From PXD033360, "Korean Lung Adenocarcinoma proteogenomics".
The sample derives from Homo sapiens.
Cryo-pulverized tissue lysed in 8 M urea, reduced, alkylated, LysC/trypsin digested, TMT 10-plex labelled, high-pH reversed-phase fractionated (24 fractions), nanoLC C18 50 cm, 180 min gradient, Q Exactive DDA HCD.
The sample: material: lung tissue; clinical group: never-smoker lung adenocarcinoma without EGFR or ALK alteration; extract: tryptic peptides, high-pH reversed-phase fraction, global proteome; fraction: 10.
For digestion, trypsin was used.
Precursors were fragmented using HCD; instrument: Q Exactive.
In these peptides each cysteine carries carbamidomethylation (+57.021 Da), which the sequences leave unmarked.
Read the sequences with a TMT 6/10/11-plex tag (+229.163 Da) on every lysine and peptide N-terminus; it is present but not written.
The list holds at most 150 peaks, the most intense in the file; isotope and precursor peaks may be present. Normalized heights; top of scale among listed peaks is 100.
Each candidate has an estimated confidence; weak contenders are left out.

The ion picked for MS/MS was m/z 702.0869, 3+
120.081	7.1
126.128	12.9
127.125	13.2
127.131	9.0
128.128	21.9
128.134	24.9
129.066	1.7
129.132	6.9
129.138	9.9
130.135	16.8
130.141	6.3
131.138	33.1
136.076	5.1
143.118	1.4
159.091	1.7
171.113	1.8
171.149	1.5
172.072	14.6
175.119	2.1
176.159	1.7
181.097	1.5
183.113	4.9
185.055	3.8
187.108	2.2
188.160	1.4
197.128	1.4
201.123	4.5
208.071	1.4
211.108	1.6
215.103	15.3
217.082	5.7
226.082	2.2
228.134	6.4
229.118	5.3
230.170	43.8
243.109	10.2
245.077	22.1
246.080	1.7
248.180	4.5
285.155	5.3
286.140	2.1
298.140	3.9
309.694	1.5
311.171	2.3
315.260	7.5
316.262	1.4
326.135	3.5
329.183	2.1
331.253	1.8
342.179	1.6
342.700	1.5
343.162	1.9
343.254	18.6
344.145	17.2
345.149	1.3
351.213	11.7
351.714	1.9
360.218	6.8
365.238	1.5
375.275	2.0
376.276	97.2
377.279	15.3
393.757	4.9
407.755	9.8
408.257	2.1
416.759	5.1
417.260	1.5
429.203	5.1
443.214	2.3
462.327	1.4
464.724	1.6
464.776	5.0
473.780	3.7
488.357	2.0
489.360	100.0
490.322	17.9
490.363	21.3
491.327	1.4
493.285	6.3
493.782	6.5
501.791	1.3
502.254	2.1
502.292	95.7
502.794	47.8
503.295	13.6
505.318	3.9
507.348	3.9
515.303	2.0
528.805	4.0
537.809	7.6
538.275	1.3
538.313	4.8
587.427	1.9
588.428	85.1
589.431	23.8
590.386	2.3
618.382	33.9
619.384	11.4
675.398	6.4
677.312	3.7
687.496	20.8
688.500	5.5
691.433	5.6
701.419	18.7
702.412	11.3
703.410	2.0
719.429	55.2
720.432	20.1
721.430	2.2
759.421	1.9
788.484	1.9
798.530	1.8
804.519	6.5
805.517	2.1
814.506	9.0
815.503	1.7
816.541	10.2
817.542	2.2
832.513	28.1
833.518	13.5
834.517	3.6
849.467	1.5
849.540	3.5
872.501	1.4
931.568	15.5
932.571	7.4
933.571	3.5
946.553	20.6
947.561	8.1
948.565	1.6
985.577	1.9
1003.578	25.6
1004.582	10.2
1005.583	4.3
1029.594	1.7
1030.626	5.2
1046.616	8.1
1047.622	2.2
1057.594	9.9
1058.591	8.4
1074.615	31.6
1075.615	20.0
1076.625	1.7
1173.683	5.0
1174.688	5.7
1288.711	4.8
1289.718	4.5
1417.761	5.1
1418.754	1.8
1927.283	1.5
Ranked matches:
  IFQTLNGAVDEVVLK | 99%
Mods: only the fixed ones | Molecular formula: C91[13C]8H164N20[15N]2O27 | Precursor error: +2.1 ppm | Explained intensity: 76% | Cleavages seen: 14 of 14 | Observed mass: 2103.239 Da
Fragment annotation: 376.276 y1 | 489.360 y2 | 588.428 y3 | 687.496 y4 | 816.541 y5 | 931.568 y6 | 1030.626 y7 | 343.254 b1 | 490.322 b2 | 618.382 b3 | 719.429 b4 | 832.513 b5 | 946.553 b6 | 1003.578 b7 | 1074.615 b8 | 1173.683 b9 | 1288.711 b10 | 1417.761 b11 | 798.530 y5-H2O | 872.501 y14-H2O++ | 814.506 b5-H2O | 1057.594 b8-NH3 | 315.260 a1 | 462.327 a2 | 590.386 a3 | 691.433 a4 | 804.519 a5 | 1046.616 a8 | 129.066 int. GA | 143.118 int. AV-CO | 171.113 int. AV | 172.072 int. NG | 187.108 int. VD-CO | 201.123 int. EV-CO | 211.108 int. EV-H2O | 215.103 int. VD | 217.082 int. DE-CO | 228.134 int. LN | 229.118 int. EV | 243.109 int. NGA | 245.077 int. DE | 285.155 int. LNG | 286.140 int. AVD | 311.171 int. TLN-H2O | 326.135 int. VDE-H2O | 329.183 int. TLN | 342.179 int. NGAV | 343.162 int. GAVD | 344.145 int. VDE | 443.214 int. VDEV | 120.081 immonium F | 230.170 tag ion | 126.128 reporter ion | 127.125 reporter ion | 127.131 reporter ion | 128.128 reporter ion | 128.134 reporter ion | 129.132 reporter ion | 129.138 reporter ion | 130.135 reporter ion | 130.141 reporter ion | 131.138 reporter ion | 246.080 int. DE iso1 | 316.262 a1 iso1 | 345.149 int. VDE iso1 | 377.279 y1 iso1 | 490.363 y2 iso1 | 491.327 b2 iso1 | 589.431 y3 iso1 | 619.384 b3 iso1 | 688.500 y4 iso1 | 720.432 b4 iso1 | 721.430 b4 iso2 | 805.517 a5 iso1 | 815.503 b5-H2O iso1 | 817.542 y5 iso1 | 833.518 b5 iso1 | 834.517 b5 iso2 | 932.571 y6 iso1 | 933.571 y6 iso2 | 947.561 b6 iso1 | 948.565 b6 iso2 | 1004.582 b7 iso1 | 1005.583 b7 iso2 | 1047.622 a8 iso1 | 1058.591 b8-NH3 iso1 | 1075.615 b8 iso1 | 1076.625 b8 iso2 | 1174.688 b9 iso1 | 1289.718 b10 iso1 | 1418.754 b11 iso1